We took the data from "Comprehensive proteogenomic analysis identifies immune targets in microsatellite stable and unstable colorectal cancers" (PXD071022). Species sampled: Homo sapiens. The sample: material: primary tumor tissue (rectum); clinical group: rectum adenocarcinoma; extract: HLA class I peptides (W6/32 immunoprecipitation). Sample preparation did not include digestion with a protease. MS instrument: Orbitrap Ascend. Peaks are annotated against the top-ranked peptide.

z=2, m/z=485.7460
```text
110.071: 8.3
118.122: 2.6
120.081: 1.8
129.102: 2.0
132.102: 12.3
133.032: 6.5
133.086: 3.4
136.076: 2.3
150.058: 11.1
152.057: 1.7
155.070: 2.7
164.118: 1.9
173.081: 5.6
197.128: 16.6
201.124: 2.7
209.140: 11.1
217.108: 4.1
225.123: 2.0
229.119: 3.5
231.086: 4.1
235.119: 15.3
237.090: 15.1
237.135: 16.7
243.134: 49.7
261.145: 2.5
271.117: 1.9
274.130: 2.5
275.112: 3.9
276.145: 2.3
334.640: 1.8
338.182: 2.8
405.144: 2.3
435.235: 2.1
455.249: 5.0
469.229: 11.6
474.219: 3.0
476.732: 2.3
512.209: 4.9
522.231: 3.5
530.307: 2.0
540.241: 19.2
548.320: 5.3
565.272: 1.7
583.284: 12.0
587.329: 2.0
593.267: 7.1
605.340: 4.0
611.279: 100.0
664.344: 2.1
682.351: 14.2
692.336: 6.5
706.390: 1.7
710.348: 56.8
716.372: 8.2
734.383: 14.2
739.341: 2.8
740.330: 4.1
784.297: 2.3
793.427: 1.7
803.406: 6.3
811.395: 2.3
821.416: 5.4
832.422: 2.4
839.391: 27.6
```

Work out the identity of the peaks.
y1 (132.102); y2 (261.145); b2 (237.135); b3 (338.182); b5 (540.241); b6 (611.279); b7 (710.348); b8 (839.391); y2-H2O (243.134); b5-H2O (522.231); b6-H2O (593.267); b7-H2O (692.336); a2 (209.140); a6 (583.284); a7 (682.351); a8 (811.395); int. VT (201.124); int. VE (229.119); immonium H (110.071)

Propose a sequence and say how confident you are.
1. HVTSDAVEL, confident

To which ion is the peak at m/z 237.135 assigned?
The identity of the m/z 237.135 peak is b2: the first 2 residues (HV), charge 1+.